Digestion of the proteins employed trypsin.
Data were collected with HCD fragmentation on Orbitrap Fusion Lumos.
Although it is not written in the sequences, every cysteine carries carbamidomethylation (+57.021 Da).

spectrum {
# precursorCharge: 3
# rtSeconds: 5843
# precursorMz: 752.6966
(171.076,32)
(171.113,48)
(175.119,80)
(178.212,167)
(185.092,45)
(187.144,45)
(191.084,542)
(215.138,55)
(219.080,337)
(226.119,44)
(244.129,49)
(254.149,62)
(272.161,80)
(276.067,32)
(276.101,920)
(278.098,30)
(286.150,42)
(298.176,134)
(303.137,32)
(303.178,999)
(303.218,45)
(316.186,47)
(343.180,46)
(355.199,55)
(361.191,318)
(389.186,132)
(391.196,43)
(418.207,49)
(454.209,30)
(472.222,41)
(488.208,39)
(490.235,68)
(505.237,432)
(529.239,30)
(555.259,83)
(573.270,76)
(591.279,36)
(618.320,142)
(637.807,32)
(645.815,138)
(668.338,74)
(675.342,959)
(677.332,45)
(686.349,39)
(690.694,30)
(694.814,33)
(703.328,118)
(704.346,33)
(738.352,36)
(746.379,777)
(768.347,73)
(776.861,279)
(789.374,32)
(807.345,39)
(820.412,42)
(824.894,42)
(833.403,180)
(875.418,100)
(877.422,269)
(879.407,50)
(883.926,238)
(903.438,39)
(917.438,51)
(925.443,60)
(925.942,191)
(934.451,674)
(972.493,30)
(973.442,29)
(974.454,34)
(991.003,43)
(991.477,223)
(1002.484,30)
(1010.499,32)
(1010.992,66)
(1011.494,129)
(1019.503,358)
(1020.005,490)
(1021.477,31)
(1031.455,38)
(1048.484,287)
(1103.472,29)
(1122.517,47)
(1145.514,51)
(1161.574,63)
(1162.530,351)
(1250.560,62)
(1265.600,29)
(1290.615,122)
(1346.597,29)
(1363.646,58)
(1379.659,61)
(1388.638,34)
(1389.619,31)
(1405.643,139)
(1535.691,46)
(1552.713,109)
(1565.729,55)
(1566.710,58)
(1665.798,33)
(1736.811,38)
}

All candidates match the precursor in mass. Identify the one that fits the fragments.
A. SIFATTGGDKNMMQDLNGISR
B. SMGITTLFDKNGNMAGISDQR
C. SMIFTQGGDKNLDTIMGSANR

SMGITTLFDKNGNMAGISDQR, option B. Count the b and y ions that match: 2 for A, 28 for B and 5 for C.

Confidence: high
Fragment annotation: y1 175.119; y2 303.178; y3 418.207; y4 505.237; y5 618.320; y6 675.342; y7 746.379; y8 877.422; y10 1048.484; y11 1162.530; y12 1290.615; y12^2+ 645.815; y13 1405.643; y13^2+ 703.328; y14 1552.713; y14^2+ 776.861; y15 1665.798; y15^2+ 833.403; y16^2+ 883.926; y17^2+ 934.451; y18^2+ 991.003; y19^2+ 1019.503; b2 219.080; b3 276.101; b4 389.186; b5 490.235; b6 591.279; b13 1379.659; y2-17 286.150; y4-17 488.208; y9-18 973.442; y10-17 1031.455; y13-17^2+ 694.814; y14-17 1535.691; y14-17^2+ 768.347; y15-17^2+ 824.894; y16-17^2+ 875.418; y17-18^2+ 925.443; y17-17^2+ 925.942; y19-18^2+ 1010.499; y19-17^2+ 1010.992; b5-18 472.222; b6-18 573.270; b7-18 686.349; a2 191.084; a4 361.191; internal GI 171.113; internal IT-28 187.144; internal IT 215.138; internal DK 244.129; internal GIT-18 254.149; internal GIT 272.161; internal ITT-18 298.176; internal ITT 316.186; internal FDK 391.196; y9-18 iso1 974.454; y19-17^2+ iso1 1011.494; y19^2+ iso1 1020.005